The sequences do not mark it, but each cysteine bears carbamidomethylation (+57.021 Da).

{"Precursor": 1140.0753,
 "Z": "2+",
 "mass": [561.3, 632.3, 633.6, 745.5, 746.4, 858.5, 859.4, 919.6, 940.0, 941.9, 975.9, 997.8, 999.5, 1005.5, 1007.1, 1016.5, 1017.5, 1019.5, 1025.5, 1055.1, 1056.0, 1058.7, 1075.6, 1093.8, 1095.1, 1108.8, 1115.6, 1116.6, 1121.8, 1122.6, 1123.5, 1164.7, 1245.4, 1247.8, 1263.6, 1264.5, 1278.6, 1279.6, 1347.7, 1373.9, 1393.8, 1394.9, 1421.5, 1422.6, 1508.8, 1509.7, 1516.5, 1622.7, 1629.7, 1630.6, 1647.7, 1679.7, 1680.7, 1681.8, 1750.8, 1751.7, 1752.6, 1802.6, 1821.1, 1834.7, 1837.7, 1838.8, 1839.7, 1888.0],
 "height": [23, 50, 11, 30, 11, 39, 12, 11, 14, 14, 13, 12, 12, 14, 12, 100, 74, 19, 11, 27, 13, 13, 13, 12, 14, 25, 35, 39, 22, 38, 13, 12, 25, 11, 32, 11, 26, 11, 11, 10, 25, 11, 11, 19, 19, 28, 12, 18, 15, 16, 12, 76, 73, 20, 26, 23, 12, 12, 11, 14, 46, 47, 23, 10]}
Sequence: AVASISAGNDDYVGTLIADAIDK
Reliability: very strong
Close rivals: none
PTMs: none
Formula: C98H159N25O37
Calculated monoisotopic mass: 2278.1329 Da
Precursor error: +1.4 ppm
Cleavages seen: 16 of 22
Protein match: Uncharacterized protein (KP509_01G061000, A0A8T2VDJ4)
Location: 207-229
Observed mass: 2278.136 Da
Order taken from the database: A1-V2, G14-T15, D19-K23
Interpreted peaks: 561.3 -> y5; 632.3 -> y6; 745.5 -> y7; 746.4 -> y7 iso1; 858.5 -> y8; 859.4 -> y8 iso1; 919.6 -> y18++; 975.9 -> y19++; 999.5 -> y10-NH3; 1016.5 -> y10; 1017.5 -> y10 iso1; 1019.5 -> y20++; 1055.1 -> y21++; 1115.6 -> y11; 1164.7 -> b12; 1245.4 -> b13-H2O; 1263.6 -> b13; 1264.5 -> b13 iso1; 1278.6 -> y12; 1279.6 -> y12 iso1; 1393.8 -> y13; 1394.9 -> y13 iso1; 1421.5 -> b15; 1508.8 -> y14; 1622.7 -> y15; 1629.7 -> b17-H2O; 1630.6 -> b17-H2O iso1; 1647.7 -> b17; 1679.7 -> y16; 1680.7 -> y16 iso1; 1750.8 -> y17; 1751.7 -> y17 iso1; 1837.7 -> y18; 1838.8 -> y18 iso1; 1888.0 -> b20-NH3

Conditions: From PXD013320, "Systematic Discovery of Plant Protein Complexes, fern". Species of origin: Ceratopteris richardii. The sample: run type: fraction series; material: frond extract; extract: native extract, size exclusion chromatography. The sample was digested using trypsin. Tandem mass spectra were obtained on Orbitrap Fusion. Low-resolution MS/MS; allow 0.5 m/z on fragment masses.